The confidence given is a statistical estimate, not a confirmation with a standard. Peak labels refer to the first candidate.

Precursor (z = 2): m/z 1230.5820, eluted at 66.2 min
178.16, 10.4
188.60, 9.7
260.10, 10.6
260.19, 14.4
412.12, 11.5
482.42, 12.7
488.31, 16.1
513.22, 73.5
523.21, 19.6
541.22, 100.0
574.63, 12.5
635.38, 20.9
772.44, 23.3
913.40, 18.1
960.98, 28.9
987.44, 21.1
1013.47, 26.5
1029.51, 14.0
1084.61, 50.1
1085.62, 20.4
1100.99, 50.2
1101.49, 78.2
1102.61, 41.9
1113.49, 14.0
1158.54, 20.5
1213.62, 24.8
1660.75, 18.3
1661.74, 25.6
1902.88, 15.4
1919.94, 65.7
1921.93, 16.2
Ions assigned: 260.19 y2+; 488.31 y4+; 635.38 y5+; 772.44 y6+; 1102.61 y9+; 1919.94 y18+; 1158.54 y21++; 541.22 b5+; 913.40 b18++; 1100.99 b21++; 1213.62 y10-H2O+; 523.21 b5-H2O+; 513.22 a5+; 1101.49 b21++ M+1
Possible peptides:
  SGMQHPGSAGGVYETTQHFIDIK, probability 0.90
Calculated monoisotopic mass: 2459.1540 Da
Intensity explained: 64%
Taxon: Homo sapiens
Measured neutral mass: 2459.149 Da
Stretches of unproven order: S1-G2, M3-H5, P6-E14, T15-Q17, I20-D21, I22-K23

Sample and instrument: Sample from Homo sapiens. Conditions of this sample: material: retinal pigment epithelium, organelle-enriched fraction; clinical group: early AMD (Minnesota Grading System stage 2). Digestion protease: trypsin. Instrument for these spectra: Orbitrap Fusion Lumos.